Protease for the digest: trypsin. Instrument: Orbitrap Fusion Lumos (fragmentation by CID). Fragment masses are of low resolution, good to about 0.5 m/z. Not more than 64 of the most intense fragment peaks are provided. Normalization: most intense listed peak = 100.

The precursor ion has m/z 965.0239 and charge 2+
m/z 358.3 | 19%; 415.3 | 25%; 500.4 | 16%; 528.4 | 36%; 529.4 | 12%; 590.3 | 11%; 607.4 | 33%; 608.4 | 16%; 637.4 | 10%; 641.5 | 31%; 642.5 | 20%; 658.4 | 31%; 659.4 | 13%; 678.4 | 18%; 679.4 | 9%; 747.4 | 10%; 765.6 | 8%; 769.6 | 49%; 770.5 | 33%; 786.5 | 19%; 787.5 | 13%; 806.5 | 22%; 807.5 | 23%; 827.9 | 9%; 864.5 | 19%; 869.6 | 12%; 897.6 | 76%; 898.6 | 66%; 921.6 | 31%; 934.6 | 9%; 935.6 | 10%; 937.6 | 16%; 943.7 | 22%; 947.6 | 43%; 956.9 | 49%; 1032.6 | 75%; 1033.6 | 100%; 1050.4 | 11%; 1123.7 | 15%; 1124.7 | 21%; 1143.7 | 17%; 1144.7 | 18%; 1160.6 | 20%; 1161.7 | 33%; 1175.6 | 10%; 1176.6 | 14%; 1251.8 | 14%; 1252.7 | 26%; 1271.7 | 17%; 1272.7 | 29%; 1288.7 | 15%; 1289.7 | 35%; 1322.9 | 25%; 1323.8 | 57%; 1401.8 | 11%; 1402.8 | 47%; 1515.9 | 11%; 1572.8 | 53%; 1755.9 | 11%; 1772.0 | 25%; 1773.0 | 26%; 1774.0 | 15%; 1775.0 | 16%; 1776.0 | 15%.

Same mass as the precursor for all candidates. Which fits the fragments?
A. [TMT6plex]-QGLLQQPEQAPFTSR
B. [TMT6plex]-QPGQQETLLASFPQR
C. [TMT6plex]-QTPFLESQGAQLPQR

Answer: A ([TMT6plex]-QGLLQQPEQAPFTSR). b and y ions matched to peaks: 18 for A, 6 for B and 8 for C.

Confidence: very strong
Peaks accounted for:
607.4,y5+
678.4,y6+
806.5,y7+
935.6,y8+
1032.6,y9+
1160.6,y10+
1288.7,y11+
1401.8,y12+
786.5,y14++
358.3,b1+
415.3,b2+
528.4,b3+
641.5,b4+
769.6,b5+
897.6,b6+
1123.7,b8+
1251.8,b9+
1322.9,b10+
590.3,y5-NH3+
1143.7,y10-NH3+
1271.7,y11-NH3+
500.4,a3+
869.6,a6+
956.9,p-NH3++
529.4,b3+ 13C
608.4,y5+ 13C
679.4,y6+ 13C